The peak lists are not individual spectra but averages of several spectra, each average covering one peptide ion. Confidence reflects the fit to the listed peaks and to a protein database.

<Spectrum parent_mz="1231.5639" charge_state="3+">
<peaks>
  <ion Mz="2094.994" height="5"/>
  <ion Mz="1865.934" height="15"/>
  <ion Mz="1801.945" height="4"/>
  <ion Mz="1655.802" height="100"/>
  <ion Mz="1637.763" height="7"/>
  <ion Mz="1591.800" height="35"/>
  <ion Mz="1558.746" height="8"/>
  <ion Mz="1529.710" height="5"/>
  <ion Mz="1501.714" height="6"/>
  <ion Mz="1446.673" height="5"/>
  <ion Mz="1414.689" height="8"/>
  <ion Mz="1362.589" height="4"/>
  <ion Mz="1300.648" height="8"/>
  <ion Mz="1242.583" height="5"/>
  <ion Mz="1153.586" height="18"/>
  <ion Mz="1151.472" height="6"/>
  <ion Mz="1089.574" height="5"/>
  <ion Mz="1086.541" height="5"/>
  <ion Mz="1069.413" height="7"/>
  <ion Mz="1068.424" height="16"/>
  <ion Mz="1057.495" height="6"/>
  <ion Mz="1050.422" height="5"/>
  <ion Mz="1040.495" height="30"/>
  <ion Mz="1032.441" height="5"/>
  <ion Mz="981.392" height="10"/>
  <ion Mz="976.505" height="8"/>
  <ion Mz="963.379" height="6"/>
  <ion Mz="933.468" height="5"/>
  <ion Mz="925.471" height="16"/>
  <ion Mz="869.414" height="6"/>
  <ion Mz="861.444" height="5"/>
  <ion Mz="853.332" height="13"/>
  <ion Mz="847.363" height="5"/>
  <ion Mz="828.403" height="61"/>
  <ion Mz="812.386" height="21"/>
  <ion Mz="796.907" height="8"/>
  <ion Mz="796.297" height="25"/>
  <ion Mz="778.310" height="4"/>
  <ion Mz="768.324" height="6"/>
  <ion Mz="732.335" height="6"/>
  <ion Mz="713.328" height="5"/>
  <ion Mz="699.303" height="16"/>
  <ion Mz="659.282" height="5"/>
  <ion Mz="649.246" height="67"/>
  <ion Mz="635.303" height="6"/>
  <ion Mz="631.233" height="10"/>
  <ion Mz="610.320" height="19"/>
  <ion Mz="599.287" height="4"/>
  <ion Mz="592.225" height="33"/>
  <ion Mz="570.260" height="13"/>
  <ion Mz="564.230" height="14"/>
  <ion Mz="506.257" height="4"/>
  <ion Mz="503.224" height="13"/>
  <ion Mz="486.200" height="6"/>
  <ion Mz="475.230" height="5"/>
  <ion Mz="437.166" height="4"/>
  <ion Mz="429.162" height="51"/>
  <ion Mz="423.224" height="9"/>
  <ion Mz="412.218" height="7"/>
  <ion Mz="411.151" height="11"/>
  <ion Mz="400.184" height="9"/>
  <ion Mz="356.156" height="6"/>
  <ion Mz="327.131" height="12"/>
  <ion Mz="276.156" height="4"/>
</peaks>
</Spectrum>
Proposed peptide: Q[-17.0265]TTDYGFGQSTC[+57.0215]VGIGGDPIPGSNFIDILEM[+15.9949]FEK
Match probability: 99%
Not ruled out: nothing close
Modified residues: cyclisation to pyroglutamate on Q1, carbamidomethylation on C12 and oxidation on M31
Calculated monoisotopic mass: 3691.6698 Da
Share of listed intensity explained: 81%
Backbone bonds with an ion: 21 of 33
From protein: Succinate--CoA ligase [ADP-forming] subunit alpha (sucD, P0AGE9)
Organism: Escherichia coli
Order not shown by the fragments: Q1-D4, F7-G8, T11-I15, G16-D18, P19-I20, E33-K34
Fragment assignments: 1655.802 [y14], 649.246 [b6], 828.403 [y14^2], 429.162 [b4], 1591.800 [y14-64], 592.225 [b5], 1040.495 [y8], 812.386 [y6], 1153.586 [y9], 699.303 [y5], 1068.424 [b10], 925.471 [y7], 1865.934 [y16], 564.230 [a5], 853.332 [b8], 503.224 [int PGSNF], 570.260 [y4], 327.131 [int GGDP], 411.151 [b4-18], 981.392 [b9], 631.233 [b6-18], 423.224 [y3], 976.505 [y8-64], 1414.689 [y11], 1558.746 [y13], 1300.648 [y10], 1069.413 [b10 iso1], 356.156 [int PGSN], 963.379 [b9-18], 1501.714 [y12], 635.303 [y5-64], 1151.472 [b11-18], 1050.422 [b10-18], 2094.994 [y19], 933.468 [y16^2], 1089.574 [y9-64], 437.166 [int TDYG], 1801.945 [y16-64], 506.257 [y4-64], 778.310 [b7-18], 276.156 [y2]

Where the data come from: The sample was sourced from Escherichia coli. The fragmentation method was HCD.